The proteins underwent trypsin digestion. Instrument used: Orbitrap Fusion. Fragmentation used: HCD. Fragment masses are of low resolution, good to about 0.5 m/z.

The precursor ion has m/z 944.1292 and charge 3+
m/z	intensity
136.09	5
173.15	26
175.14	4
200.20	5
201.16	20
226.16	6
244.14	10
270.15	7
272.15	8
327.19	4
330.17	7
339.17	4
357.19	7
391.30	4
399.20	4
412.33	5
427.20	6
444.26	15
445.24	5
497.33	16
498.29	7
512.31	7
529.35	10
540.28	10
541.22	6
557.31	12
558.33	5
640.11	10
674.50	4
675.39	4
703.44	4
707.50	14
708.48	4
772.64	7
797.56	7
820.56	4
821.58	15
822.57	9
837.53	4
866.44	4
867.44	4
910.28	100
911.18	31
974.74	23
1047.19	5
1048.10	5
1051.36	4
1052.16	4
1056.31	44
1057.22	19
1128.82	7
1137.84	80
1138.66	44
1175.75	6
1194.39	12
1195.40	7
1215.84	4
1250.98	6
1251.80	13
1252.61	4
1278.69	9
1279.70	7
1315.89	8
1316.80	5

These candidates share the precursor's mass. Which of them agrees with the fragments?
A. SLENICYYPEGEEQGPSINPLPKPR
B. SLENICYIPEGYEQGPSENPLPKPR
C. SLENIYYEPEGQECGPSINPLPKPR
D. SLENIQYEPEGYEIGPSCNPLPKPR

Option C, SLENIYYEPEGQECGPSINPLPKPR. Series b and y, matched ions: 16 for A, 15 for B, 20 for C and 17 for D.

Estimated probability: 99%
Ions assigned:
175.14 y1
272.15 y2
497.33 y4
707.50 y6
821.58 y7
1175.75 y11
1278.69 y12
640.11 y12²⁺
910.28 y17²⁺
974.74 y18²⁺
1056.31 y19²⁺
1137.84 y20²⁺
1194.39 y21²⁺
1315.89 y23²⁺
201.16 b2
330.17 b3
444.26 b4
557.31 b5
540.28 b5-NH3
866.44 b7-NH3
173.15 a2
529.35 a5
136.09 immonium Y
445.24 b4 M+1
498.29 y4 M+1
558.33 b5 M+1
708.48 y6 M+1
822.57 y7 M+1
1279.70 y12 M+1